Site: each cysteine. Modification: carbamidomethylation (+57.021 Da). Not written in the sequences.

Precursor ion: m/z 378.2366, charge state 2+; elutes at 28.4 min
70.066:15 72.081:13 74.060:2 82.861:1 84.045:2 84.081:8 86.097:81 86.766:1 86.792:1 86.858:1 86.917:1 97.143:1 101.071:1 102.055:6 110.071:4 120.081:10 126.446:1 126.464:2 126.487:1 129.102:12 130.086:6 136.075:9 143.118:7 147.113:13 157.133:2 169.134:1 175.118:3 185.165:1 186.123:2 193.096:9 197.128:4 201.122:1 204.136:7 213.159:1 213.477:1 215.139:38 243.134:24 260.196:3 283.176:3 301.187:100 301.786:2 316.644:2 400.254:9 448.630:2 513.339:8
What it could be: {"LEIVPGK": "firm, 99%"}
PTMs: none; Chemical formula: C35H62N8O10; Matched intensity: 84%; Backbone bonds with an ion: 5 of 6; Protein's organism: Sordaria macrospora; Measured neutral mass: 754.459 Da; Order not fixed by the main ion series: L1-E2
Marked peaks: 70.066 = immonium P, 72.081 = immonium V, 84.045 = immonium E-H2O, 84.081 = immonium K-NH3, 86.097 = immonium L/I, 102.055 = immonium E, 129.102 = y1-H2O, 130.086 = y1-NH3, 147.113 = y1, 169.134 = internal VP-CO, 185.165 = internal IV-CO, 186.123 = y2-H2O, 197.128 = internal VP, 204.136 = y2, 213.159 = internal IV, 215.139 = a2, 243.134 = b2, 283.176 = y3-H2O, 301.187 = y3, 400.254 = y4, 513.339 = y5

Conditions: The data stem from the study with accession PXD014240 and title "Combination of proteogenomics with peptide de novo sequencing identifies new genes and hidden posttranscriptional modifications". Biological source: Sordaria macrospora. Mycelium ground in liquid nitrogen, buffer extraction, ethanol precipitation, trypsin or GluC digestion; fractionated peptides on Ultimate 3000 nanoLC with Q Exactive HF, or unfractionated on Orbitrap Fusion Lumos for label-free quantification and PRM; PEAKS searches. Sample conditions: strain: R19027 (wild type); genotype: wild type; genome: PRJNA391581; material: mycelium; time: 7 days; medium: BMM liquid medium; method: trypsin digestion, pH 8. Proteins were proteolysed with trypsin.